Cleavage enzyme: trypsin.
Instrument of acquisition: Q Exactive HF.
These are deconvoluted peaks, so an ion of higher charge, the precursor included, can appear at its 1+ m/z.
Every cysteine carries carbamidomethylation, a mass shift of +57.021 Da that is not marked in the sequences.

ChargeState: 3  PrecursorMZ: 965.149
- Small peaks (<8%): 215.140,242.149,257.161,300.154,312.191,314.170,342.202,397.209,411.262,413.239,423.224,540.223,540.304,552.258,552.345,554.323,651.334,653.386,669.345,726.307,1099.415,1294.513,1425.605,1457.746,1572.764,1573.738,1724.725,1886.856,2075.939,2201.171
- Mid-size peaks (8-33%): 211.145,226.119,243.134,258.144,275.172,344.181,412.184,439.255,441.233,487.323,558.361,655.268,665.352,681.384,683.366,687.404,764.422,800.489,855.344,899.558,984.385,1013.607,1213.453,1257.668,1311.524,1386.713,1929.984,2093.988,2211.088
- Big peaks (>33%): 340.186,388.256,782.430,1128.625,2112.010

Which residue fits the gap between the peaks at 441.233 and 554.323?
Gap of 113.090 observed, consistent with residue mass 113.084 for leucine or isoleucine (L/I).

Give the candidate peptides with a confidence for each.
LETPIEVPQGEQDAEEN(+0.98)NVLEAVLQK, 0.95; or LETPIEVPQGEQDAEENN(+0.98)VLEAVLQK, 0.05
Too few site-determining ions to place the modification firmly.

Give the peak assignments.
211.145  int(PI)
215.140  a2
226.119  int(PQ)
242.149  int(LQ)
243.134  b2
257.161  y2-H2O
258.144  y2-NH3
275.172  y2
300.154  int(EAV)
312.191  int(TPI)
314.170  int(LEA)
340.186  int(PIE)
342.202  int(IEV)
344.181  b3
388.256  y3
412.184  int(PQGE)
413.239  a4
423.224  b4-H2O
439.255  int(PIEV)
441.233  b4
487.323  y4
554.323  b5
558.361  y5
655.268  int(PQGEQD)
665.352  b6-H2O
683.366  b6
687.404  y6
764.422  b7-H2O
782.430  b7
800.489  y7
899.558  y8
1013.607  y9
1128.625  y10
1257.668  y11
1386.713  y12
1457.746  y13
1572.764  y14
2075.939  b19-H2O
2112.010  y19
2211.088  y20

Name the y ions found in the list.
y2, y3, y4, y5, y6, y7, y8, y9, y10, y11, y12, y13, y14, y19 and y20.